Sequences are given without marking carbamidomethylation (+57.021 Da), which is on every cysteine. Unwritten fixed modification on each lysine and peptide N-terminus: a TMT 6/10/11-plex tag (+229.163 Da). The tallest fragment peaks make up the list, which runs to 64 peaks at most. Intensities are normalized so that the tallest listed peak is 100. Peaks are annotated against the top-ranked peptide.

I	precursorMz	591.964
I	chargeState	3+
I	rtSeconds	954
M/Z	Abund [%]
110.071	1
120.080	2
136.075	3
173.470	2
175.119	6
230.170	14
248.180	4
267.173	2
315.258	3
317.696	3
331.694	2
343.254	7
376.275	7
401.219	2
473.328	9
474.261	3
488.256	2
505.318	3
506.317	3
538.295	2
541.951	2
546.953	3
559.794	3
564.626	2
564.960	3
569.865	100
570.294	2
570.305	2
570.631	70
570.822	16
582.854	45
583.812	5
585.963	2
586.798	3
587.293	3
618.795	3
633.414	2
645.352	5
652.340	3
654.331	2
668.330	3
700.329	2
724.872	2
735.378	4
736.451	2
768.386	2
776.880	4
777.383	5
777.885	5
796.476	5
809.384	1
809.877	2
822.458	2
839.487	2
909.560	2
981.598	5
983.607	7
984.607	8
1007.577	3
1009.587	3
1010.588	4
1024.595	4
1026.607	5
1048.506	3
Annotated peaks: 175.119 y1 | 538.295 y4 | 652.340 y5 | 267.173 b2^2 | 331.694 b3^2 | 488.256 b6^2 | 618.795 b8^2 | 700.329 b9^2 | 735.378 y6-64 | 1048.506 y9-64 | 645.352 b3-17 | 570.631 precursor-64^3 | 585.963 precursor-18^3 | 120.080 immonium F | 136.075 immonium Y | 230.170 cleaved tag
First choice: FREPSEM[Oxidation]NYLSR
Probability correct: 90%
Mods: oxidation on M7 | Theoretical neutral mass: 1772.8719 Da | Explained intensity: 28% | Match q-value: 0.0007 | Neutral mass: 1772.870 Da

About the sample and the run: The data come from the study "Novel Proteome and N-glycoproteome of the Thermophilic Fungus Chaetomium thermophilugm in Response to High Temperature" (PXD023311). The sample was taken from Thermochaetoides thermophila. The sample: strain: CGMCC 3.17990; material: mycelium; medium: CCM medium; time: 3 days growth; temperature: 30, 50 and 55 °C mixed in one TMT set; fraction: 5. Cleaved with trypsin. MS/MS on Q Exactive Plus, fragmentation by HCD.